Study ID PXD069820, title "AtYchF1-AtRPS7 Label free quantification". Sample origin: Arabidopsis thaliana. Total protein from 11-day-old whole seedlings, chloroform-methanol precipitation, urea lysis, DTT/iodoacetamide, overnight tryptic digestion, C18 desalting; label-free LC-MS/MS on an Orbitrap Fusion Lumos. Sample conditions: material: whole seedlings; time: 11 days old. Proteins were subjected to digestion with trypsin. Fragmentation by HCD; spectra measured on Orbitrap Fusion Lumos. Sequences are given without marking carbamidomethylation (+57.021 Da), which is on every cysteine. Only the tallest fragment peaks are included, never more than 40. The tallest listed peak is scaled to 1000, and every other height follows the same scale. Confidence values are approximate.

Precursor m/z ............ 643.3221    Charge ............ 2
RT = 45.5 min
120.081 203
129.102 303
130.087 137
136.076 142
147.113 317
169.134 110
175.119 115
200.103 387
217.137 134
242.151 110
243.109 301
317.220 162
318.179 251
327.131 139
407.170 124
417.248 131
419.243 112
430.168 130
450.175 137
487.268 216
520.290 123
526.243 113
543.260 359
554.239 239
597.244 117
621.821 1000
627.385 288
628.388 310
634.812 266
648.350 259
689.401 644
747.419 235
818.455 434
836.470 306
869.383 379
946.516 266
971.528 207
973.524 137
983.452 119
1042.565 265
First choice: [+43.0058]-GPDHFPFQGLK, likely, 80%
Matched peaks: {"147.113": "y1", "317.220": "y3", "689.401": "y6", "836.470": "y7", "973.524": "y8", "487.268": "y8(2+)", "450.175": "b4", "597.244": "b5", "129.102": "y1-H2O", "130.087": "y1-NH3", "634.812": "prec-NH3(2+)", "120.081": "immonium F"}